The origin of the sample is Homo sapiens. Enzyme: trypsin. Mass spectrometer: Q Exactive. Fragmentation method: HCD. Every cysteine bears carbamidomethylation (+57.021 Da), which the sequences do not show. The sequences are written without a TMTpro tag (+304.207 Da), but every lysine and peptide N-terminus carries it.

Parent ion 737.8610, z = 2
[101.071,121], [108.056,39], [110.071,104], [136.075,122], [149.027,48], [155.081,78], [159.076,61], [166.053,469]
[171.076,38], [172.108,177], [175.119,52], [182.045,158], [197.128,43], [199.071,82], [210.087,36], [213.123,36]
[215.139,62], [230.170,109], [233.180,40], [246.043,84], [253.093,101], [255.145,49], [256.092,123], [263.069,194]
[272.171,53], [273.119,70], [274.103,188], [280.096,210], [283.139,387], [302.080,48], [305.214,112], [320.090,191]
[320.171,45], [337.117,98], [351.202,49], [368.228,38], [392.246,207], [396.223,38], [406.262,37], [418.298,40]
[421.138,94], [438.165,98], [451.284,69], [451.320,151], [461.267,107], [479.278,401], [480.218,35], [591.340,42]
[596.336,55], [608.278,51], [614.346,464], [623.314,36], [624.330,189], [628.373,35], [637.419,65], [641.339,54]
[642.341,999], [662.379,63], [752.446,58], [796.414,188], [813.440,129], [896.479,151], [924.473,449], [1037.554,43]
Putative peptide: SSYPGQITGNM(ox)
Probability: 99%
Modifications: oxidation on M11; Formula: C56[13C]7H100N14[15N]2O22S; Calculated monoisotopic mass: 1473.7094 Da; Bond coverage: 9 of 10; Source protein: Trypsin (P00761); Location: 158-168; Taxon: Sus scrofa; Measured neutral mass: 1473.707 Da; Residues the ladder does not order: P4-G5
Fragment assignments:
* 101.071 = immonium Q
* 136.075 = immonium Y
* 155.081 = internal PG
* 159.076 = internal TG
* 166.053 = y1+
* 197.128 = internal IT-H2O
* 215.139 = internal IT
* 263.069 = y2-NH3+
* 273.119 = y3-CH4SO+
* 280.096 = y2+
* 283.139 = internal PGQ
* 305.214 = whole tag
* 320.090 = y3-NH3+
* 337.117 = y3+
* 392.246 = b1+
* 396.223 = internal PGQI
* 421.138 = y4-NH3+
* 438.165 = y4+
* 451.284 = a2+
* 461.267 = b2-H2O+
* 479.278 = b2+
* 614.346 = a3+
* 624.330 = b3-H2O+
* 642.341 = b3+
* 796.414 = b5+
* 896.479 = a6+
* 924.473 = b6+
* 1037.554 = b7+